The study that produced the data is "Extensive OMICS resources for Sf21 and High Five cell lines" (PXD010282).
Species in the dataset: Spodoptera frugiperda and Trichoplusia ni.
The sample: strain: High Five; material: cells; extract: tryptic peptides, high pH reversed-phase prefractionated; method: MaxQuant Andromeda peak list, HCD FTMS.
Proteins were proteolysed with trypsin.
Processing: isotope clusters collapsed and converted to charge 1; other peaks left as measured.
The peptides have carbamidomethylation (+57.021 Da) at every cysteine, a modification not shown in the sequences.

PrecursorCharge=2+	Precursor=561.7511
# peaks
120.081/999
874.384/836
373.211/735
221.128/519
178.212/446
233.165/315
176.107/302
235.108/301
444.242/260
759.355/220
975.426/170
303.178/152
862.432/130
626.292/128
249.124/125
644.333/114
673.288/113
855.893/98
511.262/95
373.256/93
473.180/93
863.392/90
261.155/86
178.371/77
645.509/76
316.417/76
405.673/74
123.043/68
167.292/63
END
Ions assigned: immonium F 120.081, y8 874.384, y3 373.211, a2 221.128, y4 444.242, y7 759.355, y9 975.426, b2 249.124, y6 644.333
Proposed peptides:
1) FTDDAEAPEK (prob. 99%)
Modifications: none
Chemical formula: C48H71N11O20
Matched intensity: 58%
Bonds covered: 6 of 9
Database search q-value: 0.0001
From protein: leucine--tRNA ligase (LOC113508534, A0A7E5X4Q3)
Precursor neutral mass: 1121.488 Da
Order not shown by the fragments: A5-E6, P8-K10